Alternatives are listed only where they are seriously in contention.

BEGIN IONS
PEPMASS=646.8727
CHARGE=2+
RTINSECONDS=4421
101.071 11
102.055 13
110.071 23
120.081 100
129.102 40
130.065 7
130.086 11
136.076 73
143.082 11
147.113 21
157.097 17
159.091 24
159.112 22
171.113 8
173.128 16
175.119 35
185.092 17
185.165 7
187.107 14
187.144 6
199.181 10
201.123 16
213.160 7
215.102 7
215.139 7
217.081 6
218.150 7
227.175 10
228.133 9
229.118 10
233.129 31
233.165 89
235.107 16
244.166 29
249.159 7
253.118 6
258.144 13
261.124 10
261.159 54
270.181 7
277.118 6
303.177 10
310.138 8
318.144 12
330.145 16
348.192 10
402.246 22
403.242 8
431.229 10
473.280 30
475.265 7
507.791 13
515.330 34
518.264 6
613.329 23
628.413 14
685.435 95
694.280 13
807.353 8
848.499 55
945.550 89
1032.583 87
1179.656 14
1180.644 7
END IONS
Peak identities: 101.071 = Q immonium | 120.081 = F immonium | 136.076 = Y immonium | 157.097 = int(SP-CO) | 171.113 = int(GL) | 175.119 = y1 | 185.092 = int(SP) | 185.165 = int(IV-CO) | 199.181 = int(LI-CO) | 213.160 = int(IV) | 227.175 = int(LI) | 228.133 = int(VQ) | 233.129 = int(PY-CO) | 233.165 = a2 | 235.107 = int(FS) | 261.124 = int(PY) | 261.159 = b2 | 303.177 = y2 | 318.144 = int(PYG) | 348.192 = b3 | 402.246 = y3 | 431.229 = int(PYGL) | 473.280 = y8++ | 507.791 = y9-H2O++ | 515.330 = y4 | 628.413 = y5 | 685.435 = y6 | 848.499 = y7 | 945.550 = y8 | 1032.583 = y9 | 1179.656 = y10
Suggested sequence: IFSPYGLIVQR - near certain, 99%
Modified residues: none; Precursor error: +1.5 ppm; Matched intensity: 70%; Observed mass: 1291.731 Da

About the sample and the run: Derived from Drosophila melanogaster. Digest: trypsin. Fragmentation was carried out by HCD, with Q Exactive as the instrument.